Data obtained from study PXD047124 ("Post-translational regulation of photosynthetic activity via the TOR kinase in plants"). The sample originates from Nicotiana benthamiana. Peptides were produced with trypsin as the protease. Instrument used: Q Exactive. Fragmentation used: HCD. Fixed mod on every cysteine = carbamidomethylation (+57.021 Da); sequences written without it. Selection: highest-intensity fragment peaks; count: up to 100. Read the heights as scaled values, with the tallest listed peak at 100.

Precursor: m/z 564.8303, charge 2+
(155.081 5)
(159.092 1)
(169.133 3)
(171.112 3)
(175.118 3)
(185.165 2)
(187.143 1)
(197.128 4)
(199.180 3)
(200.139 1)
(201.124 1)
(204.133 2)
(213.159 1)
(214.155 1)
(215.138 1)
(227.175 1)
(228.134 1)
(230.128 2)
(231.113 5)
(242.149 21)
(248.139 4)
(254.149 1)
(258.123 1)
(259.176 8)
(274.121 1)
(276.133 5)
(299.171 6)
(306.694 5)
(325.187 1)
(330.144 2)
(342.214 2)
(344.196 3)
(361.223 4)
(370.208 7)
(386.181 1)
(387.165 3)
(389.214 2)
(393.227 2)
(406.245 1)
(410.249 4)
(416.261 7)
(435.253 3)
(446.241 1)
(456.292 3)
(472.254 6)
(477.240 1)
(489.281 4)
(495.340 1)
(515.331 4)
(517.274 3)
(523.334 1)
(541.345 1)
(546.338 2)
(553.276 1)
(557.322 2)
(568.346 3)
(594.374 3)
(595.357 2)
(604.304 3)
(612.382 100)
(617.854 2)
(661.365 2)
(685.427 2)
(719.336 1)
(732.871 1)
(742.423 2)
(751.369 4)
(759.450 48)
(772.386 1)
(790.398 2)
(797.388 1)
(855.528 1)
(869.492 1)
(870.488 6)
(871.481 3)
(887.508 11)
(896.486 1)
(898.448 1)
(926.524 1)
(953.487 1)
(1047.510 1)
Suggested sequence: AGLQFPVGRIA
Reliability: confident, 99%
Mods: none | Theoretical neutral mass: 1127.6451 Da | Share of listed intensity explained: 72% | Measured neutral mass: 1127.646 Da | Specificity: one end was not made by the enzyme
Peak annotations: int(PV-28) (169.133), int(GL) (171.112), int(PV) (197.128), a3 (214.155), b3 (242.149), int(QF-28) (248.139), int(PVG) (254.149), int(QF) (276.133), int(GLQ) (299.171), y6(2+) (306.694), y3-17 (342.214), int(FPV) (344.196), b4 (370.208), int(LQF) (389.214), int(PVGR) (410.249), y4 (416.261), int(GLQF) (446.241), int(QFPV) (472.254), a5 (489.281), y5 (515.331), b5 (517.274), int(PVGRI) (523.334), y6-17 (595.357), y6 (612.382), y7-17 (742.423), y7 (759.450), y8-17 (870.488), y8 (887.508), b9 (926.524)